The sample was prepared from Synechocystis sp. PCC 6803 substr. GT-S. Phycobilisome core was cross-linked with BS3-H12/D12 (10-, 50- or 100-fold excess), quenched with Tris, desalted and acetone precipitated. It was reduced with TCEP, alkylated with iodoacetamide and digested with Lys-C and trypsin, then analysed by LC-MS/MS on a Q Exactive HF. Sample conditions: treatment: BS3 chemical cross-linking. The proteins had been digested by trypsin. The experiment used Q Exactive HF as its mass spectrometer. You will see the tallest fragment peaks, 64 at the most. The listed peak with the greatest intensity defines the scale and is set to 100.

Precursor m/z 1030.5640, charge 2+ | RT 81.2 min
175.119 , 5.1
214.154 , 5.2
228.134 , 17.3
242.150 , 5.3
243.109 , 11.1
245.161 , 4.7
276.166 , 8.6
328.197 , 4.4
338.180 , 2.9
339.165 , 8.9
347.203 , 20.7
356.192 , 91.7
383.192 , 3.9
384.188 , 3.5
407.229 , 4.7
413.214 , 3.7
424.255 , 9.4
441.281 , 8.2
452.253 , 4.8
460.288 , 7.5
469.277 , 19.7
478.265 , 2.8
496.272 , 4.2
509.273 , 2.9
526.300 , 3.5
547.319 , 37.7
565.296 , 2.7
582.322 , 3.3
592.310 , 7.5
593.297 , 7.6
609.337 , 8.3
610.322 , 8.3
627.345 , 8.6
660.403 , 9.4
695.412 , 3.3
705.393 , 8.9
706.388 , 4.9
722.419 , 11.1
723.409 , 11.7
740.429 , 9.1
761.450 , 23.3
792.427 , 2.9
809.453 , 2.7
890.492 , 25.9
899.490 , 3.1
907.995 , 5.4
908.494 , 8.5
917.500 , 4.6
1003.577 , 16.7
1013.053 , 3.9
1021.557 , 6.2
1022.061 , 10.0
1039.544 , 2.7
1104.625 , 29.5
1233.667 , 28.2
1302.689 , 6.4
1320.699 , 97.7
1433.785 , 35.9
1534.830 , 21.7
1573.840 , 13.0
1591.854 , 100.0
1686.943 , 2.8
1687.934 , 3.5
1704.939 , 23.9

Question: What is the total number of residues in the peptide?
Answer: Peptide length = 19 residues.

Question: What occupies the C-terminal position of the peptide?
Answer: Arginine (R)

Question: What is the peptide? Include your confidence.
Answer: LNQIGTLSETLETISLATR (98%)

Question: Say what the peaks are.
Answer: 175.12 y(1); 214.15 QI-CO internal; 228.13 b(2); 242.15 QI internal; 243.11 NQ internal; 276.17 y(2); 328.20 a(3); 338.18 b(3)-H2O; 339.17 b(3)-NH3; 347.20 y(3); 356.19 b(3); 413.21 NQIG internal; 441.28 a(4); 452.25 b(4)-NH3; 460.29 y(4); 469.28 b(4); 509.27 b(5)-NH3; 526.30 b(5); 547.32 y(5); 609.34 b(6)-H2O; 610.32 b(6)-NH3; 627.35 b(6); 660.40 y(6); 722.42 b(7)-H2O; 723.41 b(7)-NH3; 740.43 b(7); 761.45 y(7); 809.45 b(8)-H2O; 890.49 y(8); 908.00 y(17)-H2O^2+; 908.49 y(17)-NH3^2+; 1003.58 y(9); 1021.56 precursor-H2O^2+; 1022.06 precursor-H2O^2+ iso1; 1039.54 b(10)-H2O; 1104.63 y(10); 1233.67 y(11); 1302.69 y(12)-H2O; 1320.70 y(12); 1433.79 y(13); 1534.83 y(14); 1573.84 y(15)-H2O; 1591.85 y(15); 1704.94 y(16)